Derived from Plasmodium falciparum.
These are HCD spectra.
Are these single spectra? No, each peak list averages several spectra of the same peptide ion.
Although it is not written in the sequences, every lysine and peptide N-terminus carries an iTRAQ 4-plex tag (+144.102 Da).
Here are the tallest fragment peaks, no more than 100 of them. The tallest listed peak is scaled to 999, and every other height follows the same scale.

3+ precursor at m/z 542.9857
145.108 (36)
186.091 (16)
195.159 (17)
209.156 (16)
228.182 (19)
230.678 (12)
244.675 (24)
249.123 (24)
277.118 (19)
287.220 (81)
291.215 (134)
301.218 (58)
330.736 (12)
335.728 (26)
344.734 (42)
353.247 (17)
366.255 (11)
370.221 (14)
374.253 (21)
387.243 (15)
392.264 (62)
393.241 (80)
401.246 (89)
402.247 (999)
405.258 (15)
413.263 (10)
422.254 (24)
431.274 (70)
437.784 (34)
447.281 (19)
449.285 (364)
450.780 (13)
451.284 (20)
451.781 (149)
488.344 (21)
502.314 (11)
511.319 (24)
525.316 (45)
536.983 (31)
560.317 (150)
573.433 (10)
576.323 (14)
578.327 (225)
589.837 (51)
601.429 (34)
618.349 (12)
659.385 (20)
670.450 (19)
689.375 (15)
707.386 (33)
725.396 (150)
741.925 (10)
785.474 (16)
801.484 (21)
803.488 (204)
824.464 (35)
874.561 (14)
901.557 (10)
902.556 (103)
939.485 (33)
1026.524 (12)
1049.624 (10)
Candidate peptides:
- KAISDVFEGTK (prob. 0.99)
Molecular formula: C65[13C]9H123N16[15N]3O21 | Calculated mass: 1625.9354 Da | Order not shown by the fragments: none
What each peak is: 145.11 (cleaved tag) | 209.16 (b1²⁺) | 244.68 (b2²⁺) | 249.12 (internal-FE-CO) | 277.12 (internal-FE) | 291.22 (y1) | 301.22 (b3²⁺) | 335.73 (b4-H2O²⁺) | 344.73 (b4²⁺) | 374.25 (y2-H2O) | 392.26 (y2) | 393.24 (b5-H2O²⁺) | 402.25 (b5²⁺) | 431.27 (y3-H2O) | 449.29 (y3) | 451.78 (b6²⁺) | 488.34 (b2) | 525.32 (b7²⁺) | 536.98 (precursor-H2O³⁺) | 560.32 (y4-H2O) | 573.43 (a3) | 578.33 (y4) | 589.84 (b8²⁺) | 601.43 (b3) | 618.35 (b9²⁺) | 670.45 (b4-H2O) | 707.39 (y5-H2O) | 725.40 (y5) | 785.47 (b5-H2O) | 803.49 (b5) | 824.46 (y6) | 874.56 (a6) | 902.56 (b6) | 939.49 (y7) | 1026.52 (y8) | 1049.62 (b7)